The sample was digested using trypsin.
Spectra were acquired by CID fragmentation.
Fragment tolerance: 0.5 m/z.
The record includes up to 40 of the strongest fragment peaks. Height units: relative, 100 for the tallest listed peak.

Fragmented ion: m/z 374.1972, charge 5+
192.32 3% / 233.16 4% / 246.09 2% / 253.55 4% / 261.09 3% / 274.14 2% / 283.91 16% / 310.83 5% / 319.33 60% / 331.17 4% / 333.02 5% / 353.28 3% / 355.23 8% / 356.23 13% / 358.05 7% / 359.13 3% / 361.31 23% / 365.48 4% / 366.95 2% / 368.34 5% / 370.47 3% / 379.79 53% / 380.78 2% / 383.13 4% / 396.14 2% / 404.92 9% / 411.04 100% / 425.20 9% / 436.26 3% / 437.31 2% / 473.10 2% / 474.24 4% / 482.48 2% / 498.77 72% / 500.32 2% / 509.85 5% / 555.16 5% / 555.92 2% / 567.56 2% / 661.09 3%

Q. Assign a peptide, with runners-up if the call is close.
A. [TMT6plex]-NRHPDFLPYDHAR
Assignment confidence: very high

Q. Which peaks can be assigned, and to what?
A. y2 (246.09); y3 (383.13); y6^2 (379.79); y7^2 (436.26); y8^2 (509.85); y10^3 (411.04); b2 (500.32); b3^2 (319.33); b5^2 (425.20); b6^2 (498.77); y10-18^3 (404.92)

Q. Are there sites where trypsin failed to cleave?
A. The chain stayed uncut after R2, which makes 1.

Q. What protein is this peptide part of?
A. Receptor-type tyrosine-protein phosphatase-like N (Ptprn, Q60673), residues 738 to 750.

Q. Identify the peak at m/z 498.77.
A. The ion at m/z 498.77 is b6^2, corresponding to the first 6 residues (NRHPDF), charge 2+.

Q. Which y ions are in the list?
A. y2, y3, y6, y7, y8 and y10.